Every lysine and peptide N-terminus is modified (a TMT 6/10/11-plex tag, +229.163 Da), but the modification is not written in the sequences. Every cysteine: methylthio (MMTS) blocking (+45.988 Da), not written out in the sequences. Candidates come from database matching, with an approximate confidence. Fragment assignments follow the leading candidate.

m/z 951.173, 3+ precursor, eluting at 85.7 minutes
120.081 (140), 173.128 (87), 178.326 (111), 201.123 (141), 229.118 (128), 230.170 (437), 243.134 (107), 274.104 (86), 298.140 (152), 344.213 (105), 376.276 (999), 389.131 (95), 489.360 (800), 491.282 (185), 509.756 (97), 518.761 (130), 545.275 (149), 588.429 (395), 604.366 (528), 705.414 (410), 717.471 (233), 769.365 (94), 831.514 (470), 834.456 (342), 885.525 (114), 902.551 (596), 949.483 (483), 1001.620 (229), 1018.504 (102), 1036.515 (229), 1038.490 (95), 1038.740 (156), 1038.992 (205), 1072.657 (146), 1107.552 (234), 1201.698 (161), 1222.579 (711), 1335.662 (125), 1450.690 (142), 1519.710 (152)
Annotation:
| m/z | ion |
|---|---|
| 376.276 | y1 |
| 489.360 | y2 |
| 588.429 | y3 |
| 717.471 | y4 |
| 831.514 | y5 |
| 902.551 | y6 |
| 1001.620 | y7 |
| 1072.657 | y8 |
| 1201.698 | y9 |
| 344.213 | b1 |
| 491.282 | b2 |
| 604.366 | b3 |
| 705.414 | b4 |
| 834.456 | b5 |
| 949.483 | b6 |
| 1036.515 | b7 |
| 1107.552 | b8 |
| 1222.579 | b9 |
| 1335.662 | b10 |
| 1450.690 | b11 |
| 885.525 | y6-NH3 |
| 1018.504 | b7-H2O |
| 1519.710 | b12-H2O |
| 173.128 | internal SI-CO |
| 201.123 | internal SI |
| 229.118 | internal DL |
| 243.134 | internal IE |
| 274.104 | internal DSA |
| 389.131 | internal DSAD |
| 120.081 | imm(F) |
| 230.170 | whole tag |
Suggested sequence: NFLTEDSADLDSIEAVANEVLK, secure
PTMs: only the fixed ones
Calculated monoisotopic mass: 2850.4904 Da
Matched intensity: 88%
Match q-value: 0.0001
Neutral mass: 2850.497 Da

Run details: Organism(s): Mus musculus. Proteins were proteolysed with trypsin. Spectrometer: Orbitrap Fusion Lumos.